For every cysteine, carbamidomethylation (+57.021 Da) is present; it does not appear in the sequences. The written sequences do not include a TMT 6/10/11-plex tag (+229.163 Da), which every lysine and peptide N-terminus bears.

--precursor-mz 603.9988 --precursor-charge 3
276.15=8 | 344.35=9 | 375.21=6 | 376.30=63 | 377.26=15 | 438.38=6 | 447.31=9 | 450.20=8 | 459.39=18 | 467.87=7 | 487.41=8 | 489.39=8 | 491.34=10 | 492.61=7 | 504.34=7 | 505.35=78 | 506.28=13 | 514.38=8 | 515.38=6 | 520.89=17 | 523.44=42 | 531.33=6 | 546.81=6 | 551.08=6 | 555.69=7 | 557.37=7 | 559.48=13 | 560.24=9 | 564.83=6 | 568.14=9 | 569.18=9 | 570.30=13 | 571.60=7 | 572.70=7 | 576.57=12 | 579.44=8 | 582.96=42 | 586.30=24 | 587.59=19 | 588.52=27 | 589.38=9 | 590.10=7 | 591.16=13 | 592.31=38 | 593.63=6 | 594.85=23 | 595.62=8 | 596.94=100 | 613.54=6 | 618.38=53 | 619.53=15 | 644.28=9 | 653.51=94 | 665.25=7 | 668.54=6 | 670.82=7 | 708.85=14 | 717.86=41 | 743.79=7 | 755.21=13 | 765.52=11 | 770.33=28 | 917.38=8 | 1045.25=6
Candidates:
1. NPETVM[Oxidation]QFLEK: 99%
Mods: oxidation on M6; Formula: C75[13C]8H134N16[15N]2O24S; Theoretical neutral mass: 1808.9748 Da; Matched intensity: 60%; Bond coverage: 7 of 10; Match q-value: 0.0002; From protein: Mitochondrial intermediate peptidase (MIPEP, Q99797); Organism: Homo sapiens; Order not fixed by the main ion series: P2-V5
Interpreted peaks:
m/z 376.30: y1
m/z 505.35: y2
m/z 618.38: y3
m/z 765.52: y4
m/z 447.31: y5++
m/z 520.89: y6++
m/z 344.35: b1
m/z 770.33: b5
m/z 917.38: b6
m/z 459.39: b6++
m/z 523.44: b7++
m/z 596.94: b8++
m/z 653.51: b9++
m/z 717.86: b10++
m/z 450.20: b6-H2O++
m/z 514.38: b7-H2O++
m/z 644.28: b9-H2O++
m/z 708.85: b10-H2O++
m/z 570.30: b3 or y7++
m/z 377.26: y1 isotope
m/z 506.28: y2 isotope
m/z 619.53: y3 isotope

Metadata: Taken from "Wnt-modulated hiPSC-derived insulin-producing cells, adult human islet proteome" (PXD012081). This one is from Homo sapiens. Recorded for this sample: run type: fraction series; material: hiPSC-derived pancreatic endocrine cells and adult pancreatic islets (mixed in TMT pool); extract: basic pH reversed-phase peptide fraction. Digestion was done with trypsin. Mass spectrometer Orbitrap Fusion, fragmentation CID. MS2 resolution: low (0.5 m/z tolerance).